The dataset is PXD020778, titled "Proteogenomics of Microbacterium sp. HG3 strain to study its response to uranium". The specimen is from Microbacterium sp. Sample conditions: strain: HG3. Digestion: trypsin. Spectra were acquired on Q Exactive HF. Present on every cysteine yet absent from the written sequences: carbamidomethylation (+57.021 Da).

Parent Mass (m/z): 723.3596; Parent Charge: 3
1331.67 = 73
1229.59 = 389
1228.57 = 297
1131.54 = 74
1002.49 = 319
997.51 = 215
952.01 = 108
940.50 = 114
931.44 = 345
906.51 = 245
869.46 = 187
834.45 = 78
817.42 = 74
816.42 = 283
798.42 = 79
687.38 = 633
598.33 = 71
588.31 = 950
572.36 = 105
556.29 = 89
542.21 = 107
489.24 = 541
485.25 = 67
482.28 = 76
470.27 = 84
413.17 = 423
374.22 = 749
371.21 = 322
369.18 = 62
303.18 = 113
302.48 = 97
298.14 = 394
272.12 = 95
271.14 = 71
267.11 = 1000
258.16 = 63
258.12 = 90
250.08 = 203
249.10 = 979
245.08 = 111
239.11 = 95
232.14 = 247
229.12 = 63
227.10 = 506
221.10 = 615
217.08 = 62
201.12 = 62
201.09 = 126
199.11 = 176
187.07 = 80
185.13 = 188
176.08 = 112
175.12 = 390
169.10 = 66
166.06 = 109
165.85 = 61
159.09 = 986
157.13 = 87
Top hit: IAWVGAAAEAPEADEVVDAAGR
Match probability: 0.99
Calculated mass: 2167.0546 Da; Precursor error: +1.1 ppm; Explained intensity: 69%; Measured neutral mass: 2167.057 Da; Order not fixed by the main ion series: I1-A2, G5-A6, A7-E9
Ions assigned: 157.13 [a(2)]; 159.09 [imm W]; 169.10 [internal AP]; 175.12 [y(1)]; 185.13 [b(2)]; 187.07 [internal AD]; 199.11 [internal PE-CO]; 201.09 [internal AE]; 201.12 [internal EV-CO]; 217.08 [internal DE-CO]; 227.10 [internal PE]; 229.12 [internal EV]; 232.14 [y(2)]; 245.08 [internal DE]; 258.12 [internal AW]; 271.14 [internal GAAA]; 272.12 [internal AAE]; 298.14 [internal EAP]; 303.18 [y(3)]; 369.18 [internal AEAP]; 371.21 [b(3)]; 374.22 [y(4)]; 413.17 [internal PEAD]; 470.27 [b(4)]; 489.24 [y(5)]; 542.21 [internal PEADE]; 588.31 [y(6)]; 598.33 [b(6)]; 687.38 [y(7)]; 798.42 [y(8)-H2O]; 816.42 [y(8)]; 869.46 [b(9)]; 931.44 [y(9)]; 940.50 [b(10)]; 1002.49 [y(10)]; 1131.54 [y(11)]; 1228.57 [y(12)]; 1229.59 [y(12) M+1]